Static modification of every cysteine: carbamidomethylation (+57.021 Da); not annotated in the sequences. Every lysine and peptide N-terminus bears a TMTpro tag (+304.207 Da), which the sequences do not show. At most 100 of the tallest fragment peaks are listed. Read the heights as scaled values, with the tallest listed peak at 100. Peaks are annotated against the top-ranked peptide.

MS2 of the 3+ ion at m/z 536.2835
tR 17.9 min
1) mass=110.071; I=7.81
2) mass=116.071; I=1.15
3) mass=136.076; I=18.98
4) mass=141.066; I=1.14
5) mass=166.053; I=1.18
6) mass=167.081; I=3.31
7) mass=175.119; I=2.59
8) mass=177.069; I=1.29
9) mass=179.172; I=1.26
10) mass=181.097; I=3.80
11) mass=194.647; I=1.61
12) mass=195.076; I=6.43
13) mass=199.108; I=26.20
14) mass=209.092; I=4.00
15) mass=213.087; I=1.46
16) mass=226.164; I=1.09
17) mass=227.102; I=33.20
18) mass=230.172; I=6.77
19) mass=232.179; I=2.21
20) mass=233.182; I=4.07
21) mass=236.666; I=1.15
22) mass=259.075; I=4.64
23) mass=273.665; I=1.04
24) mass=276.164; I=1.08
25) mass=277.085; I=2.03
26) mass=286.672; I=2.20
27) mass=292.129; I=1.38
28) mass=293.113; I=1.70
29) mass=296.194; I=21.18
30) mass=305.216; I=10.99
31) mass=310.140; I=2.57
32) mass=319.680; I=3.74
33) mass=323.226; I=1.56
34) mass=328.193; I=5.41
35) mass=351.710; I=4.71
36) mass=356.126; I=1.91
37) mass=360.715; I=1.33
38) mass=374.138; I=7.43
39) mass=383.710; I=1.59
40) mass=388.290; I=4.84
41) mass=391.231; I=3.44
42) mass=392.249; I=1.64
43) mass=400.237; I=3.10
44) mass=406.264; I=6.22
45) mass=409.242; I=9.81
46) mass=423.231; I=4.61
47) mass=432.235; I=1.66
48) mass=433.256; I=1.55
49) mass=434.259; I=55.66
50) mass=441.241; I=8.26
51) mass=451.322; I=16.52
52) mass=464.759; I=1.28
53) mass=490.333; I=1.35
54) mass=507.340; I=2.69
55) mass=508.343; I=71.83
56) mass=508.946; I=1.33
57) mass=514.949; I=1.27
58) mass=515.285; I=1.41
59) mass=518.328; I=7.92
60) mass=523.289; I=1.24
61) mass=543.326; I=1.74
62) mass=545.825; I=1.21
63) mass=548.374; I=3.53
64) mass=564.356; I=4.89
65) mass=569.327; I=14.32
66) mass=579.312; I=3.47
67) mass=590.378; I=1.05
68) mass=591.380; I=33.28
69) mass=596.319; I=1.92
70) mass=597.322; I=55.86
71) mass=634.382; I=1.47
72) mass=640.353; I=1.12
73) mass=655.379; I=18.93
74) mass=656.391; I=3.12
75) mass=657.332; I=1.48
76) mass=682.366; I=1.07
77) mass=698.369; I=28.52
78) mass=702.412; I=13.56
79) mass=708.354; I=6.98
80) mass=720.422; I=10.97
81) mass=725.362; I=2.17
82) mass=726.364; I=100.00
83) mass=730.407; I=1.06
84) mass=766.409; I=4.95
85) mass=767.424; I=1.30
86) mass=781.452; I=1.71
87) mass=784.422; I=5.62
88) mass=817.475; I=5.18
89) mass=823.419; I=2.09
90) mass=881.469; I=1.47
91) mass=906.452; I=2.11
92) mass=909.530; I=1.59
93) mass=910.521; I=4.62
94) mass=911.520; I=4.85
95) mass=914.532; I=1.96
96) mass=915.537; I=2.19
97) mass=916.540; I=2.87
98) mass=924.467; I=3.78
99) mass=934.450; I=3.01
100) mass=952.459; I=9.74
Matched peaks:
* 136.076 = immonium Y
* 199.108 = int EP-CO
* 209.092 = int EP-H2O
* 226.164 = y1^2
* 227.102 = int EP
* 259.075 = int EM[Oxidation]-H2O
* 277.085 = int EM[Oxidation]
* 293.113 = int YE
* 296.194 = y3-CH4SO^2
* 305.216 = cleaved tag
* 319.680 = y3-NH3^2
* 328.193 = y3^2
* 356.126 = int PEM[Oxidation]-H2O
* 374.138 = int PEM[Oxidation]
* 383.710 = y4-H2O^2
* 406.264 = a1
* 409.242 = y5-CH4SO^2
* 432.235 = y5-H2O^2
* 434.259 = b1
* 441.241 = y5^2
* 451.322 = y1
* 490.333 = y2-H2O
* 508.343 = y2
* 514.949 = p-CH4SO^3
* 515.285 = p-CH4SO^3 13C
* 569.327 = a2
* 579.312 = b2-H2O
* 591.380 = y3-CH4SO
* 597.322 = b2
* 655.379 = y3
* 698.369 = a3
* 708.354 = b3-H2O
* 720.422 = y4-CH4SO
* 726.364 = b3
* 766.409 = y4-H2O
* 784.422 = y4
* 817.475 = y5-CH4SO
* 823.419 = b4
* 881.469 = y5
* 924.467 = a5
* 934.450 = b5-H2O
* 952.459 = b5
Candidate sequences: {"EYEPEM[Oxidation]GK": 0.99}
Modified residues: oxidation on M6
Monoisotopic mass: 1605.8206 Da
Error: +5.0 ppm
Backbone bonds with an ion: 7 of 7
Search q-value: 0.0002

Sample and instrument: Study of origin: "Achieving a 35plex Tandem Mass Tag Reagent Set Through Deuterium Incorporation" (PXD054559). Sample organism: Homo sapiens. Sample conditions: material: cells. Protease used: trypsin. Fragmentation was carried out by HCD.